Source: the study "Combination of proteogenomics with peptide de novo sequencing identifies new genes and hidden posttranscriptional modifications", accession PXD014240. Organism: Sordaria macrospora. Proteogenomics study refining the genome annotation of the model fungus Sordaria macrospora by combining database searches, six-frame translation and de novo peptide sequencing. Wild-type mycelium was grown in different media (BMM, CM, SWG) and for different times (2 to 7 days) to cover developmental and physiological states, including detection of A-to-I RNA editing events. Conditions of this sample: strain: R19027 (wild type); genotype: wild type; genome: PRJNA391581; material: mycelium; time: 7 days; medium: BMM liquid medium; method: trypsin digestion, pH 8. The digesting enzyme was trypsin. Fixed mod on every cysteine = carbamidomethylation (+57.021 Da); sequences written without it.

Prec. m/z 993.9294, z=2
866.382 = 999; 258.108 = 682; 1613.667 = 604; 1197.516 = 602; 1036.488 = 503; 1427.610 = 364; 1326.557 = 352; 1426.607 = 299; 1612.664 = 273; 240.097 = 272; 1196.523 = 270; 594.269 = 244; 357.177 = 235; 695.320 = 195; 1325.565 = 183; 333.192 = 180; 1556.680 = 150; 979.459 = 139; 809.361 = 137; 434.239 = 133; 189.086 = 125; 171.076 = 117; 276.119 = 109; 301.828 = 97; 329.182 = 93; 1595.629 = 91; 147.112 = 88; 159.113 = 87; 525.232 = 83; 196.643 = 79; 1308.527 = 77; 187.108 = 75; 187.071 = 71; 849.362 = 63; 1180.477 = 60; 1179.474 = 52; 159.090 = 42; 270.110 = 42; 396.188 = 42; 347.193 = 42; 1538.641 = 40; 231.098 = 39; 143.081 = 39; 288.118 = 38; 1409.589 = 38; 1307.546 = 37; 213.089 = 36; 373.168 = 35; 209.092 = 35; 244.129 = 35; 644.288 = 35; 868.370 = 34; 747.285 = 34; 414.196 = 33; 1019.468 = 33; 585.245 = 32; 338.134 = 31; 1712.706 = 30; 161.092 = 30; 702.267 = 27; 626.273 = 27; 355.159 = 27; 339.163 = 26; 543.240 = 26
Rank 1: STSVGETECGIGNTCTWK
Probability correct: 0.99
Next best: none found
Mods: only the fixed ones
Calculated mass: 1985.8459 Da
Precursor error: -0.8 ppm
Explained intensity: 67%
Taxon: Sordaria macrospora
Measured neutral mass: 1985.844 Da
Annotation:
mz,ion
147.112,y1
333.192,y2
434.239,y3
594.269,y4
695.320,y5
809.361,y6
866.382,y7
979.459,y8
1036.488,y9
1196.523,y10
1325.565,y11
1426.607,y12
1612.664,y14
189.086,b2
276.119,b3
849.362,y7-NH3
1019.468,y9-NH3
1307.546,y11-H2O
1308.527,y11-NH3
1409.589,y12-NH3
171.076,b2-H2O
258.108,b3-H2O
357.177,b4-H2O
414.196,b5-H2O
543.240,b6-H2O
644.288,b7-H2O
161.092,a2
159.113,internal SV-CO
187.071,internal GE
187.108,internal SV
213.089,internal ET-H2O
231.098,internal ET
244.129,internal SVG
270.110,internal GET-H2O
288.118,internal GET
373.168,internal SVGE
159.090,Imm-W
1427.610,y12 isotope